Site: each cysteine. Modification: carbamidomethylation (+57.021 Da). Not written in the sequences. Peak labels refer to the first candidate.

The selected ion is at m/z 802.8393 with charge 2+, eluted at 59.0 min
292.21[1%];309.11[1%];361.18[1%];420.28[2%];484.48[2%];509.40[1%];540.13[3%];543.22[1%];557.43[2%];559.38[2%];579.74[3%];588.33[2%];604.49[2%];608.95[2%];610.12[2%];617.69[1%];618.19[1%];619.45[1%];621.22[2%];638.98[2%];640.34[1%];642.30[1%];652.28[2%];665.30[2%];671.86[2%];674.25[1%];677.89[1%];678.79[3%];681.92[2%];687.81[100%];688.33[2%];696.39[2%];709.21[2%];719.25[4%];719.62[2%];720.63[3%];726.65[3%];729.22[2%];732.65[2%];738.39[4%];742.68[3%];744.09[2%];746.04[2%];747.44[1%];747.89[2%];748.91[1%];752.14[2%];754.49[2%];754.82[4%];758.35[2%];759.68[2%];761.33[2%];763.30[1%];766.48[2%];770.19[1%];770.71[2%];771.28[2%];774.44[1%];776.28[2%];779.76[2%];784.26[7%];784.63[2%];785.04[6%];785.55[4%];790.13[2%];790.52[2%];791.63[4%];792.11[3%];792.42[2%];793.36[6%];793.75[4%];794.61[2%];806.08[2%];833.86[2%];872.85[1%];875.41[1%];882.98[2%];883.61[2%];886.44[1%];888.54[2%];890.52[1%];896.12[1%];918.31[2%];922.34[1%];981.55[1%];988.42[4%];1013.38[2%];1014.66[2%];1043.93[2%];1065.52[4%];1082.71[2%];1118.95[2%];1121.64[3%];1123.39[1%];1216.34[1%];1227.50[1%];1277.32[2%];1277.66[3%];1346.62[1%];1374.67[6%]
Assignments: 719.25 y7, 918.31 y10 +GAA, 1065.52 y11 +F, 1277.66 y13 +PD, 1374.67 y14 +P, 687.81 y14(2+), 540.13 b5
Candidate peptides:
#1 TEPPDFGAAADGDADR, 0.99
PTMs: none
Molecular formula: C66H97N19O28
Precursor mass error: -6.8 ppm
Matched intensity: 39%
Bonds covered: 5 of 15
From protein: phosphoglucomutase (alpha-D-glucose-1,6-bisphosphate-dependent) (AB1Y20_004914, A0AB34J0L0)
Protein's organism: Prymnesium parvum
Precursor neutral mass: 1603.664 Da

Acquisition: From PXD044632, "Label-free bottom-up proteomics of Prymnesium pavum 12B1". The sample analysed here came from Prymnesium parvum. Experimental condition: strain: 12B1; material: lyophilized cell pellet; extract: tryptic peptides (urea/SDS lysate). Protease used: trypsin. Instrument: Orbitrap Fusion (fragmentation by CID). Fragment masses are of low resolution, good to about 0.5 m/z.